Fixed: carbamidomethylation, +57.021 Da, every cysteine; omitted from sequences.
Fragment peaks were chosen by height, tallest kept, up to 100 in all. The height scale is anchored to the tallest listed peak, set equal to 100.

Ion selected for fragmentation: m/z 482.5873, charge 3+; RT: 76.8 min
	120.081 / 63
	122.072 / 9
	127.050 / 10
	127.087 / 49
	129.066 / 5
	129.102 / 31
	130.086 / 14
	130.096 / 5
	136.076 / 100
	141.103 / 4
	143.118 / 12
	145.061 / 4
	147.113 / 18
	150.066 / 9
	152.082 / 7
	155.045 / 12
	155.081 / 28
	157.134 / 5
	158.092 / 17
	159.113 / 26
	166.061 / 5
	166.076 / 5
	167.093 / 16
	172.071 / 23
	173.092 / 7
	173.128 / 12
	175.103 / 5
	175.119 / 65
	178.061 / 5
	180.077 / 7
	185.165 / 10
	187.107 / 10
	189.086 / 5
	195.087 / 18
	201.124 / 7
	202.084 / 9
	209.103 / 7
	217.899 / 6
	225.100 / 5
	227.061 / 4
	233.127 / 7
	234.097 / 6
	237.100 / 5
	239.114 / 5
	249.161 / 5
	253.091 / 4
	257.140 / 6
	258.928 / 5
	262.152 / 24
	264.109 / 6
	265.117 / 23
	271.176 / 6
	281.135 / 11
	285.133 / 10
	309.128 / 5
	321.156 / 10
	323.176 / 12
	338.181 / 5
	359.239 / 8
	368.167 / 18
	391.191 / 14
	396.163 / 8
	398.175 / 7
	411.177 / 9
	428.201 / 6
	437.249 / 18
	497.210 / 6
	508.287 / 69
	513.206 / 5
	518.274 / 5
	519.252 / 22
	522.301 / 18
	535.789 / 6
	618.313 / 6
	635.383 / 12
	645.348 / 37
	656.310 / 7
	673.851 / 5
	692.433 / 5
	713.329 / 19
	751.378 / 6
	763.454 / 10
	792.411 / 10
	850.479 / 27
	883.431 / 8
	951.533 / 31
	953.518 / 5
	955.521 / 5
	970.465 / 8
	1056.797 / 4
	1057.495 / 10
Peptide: VSGGGHTSQIYAIR, secure
PTMs: none; Elemental formula: C62H100N20O20; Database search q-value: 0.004; From protein: 40S ribosomal protein S16 (RPS16, A0A229Y9A1); Organism: Aspergillus fumigatus
Fragment annotation:
immonium Y 136.08
y1-NH3 158.09
a2 159.11
int GGG 172.07
y1 175.12
b2 187.11
int SGG 202.08
b6-H2O^2 239.11
y2-NH3 271.18
int GGGH 309.13
y3 359.24
y4 522.30
y9-H2O^2 535.79
y5 635.38
y13^2 673.85
y6 763.45
y7 850.48
y8 951.53

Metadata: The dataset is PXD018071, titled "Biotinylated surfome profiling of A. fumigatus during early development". The specimen is from Aspergillus fumigatus CEA10. Proteins were subjected to digestion with trypsin. Instrument | Q Exactive HF.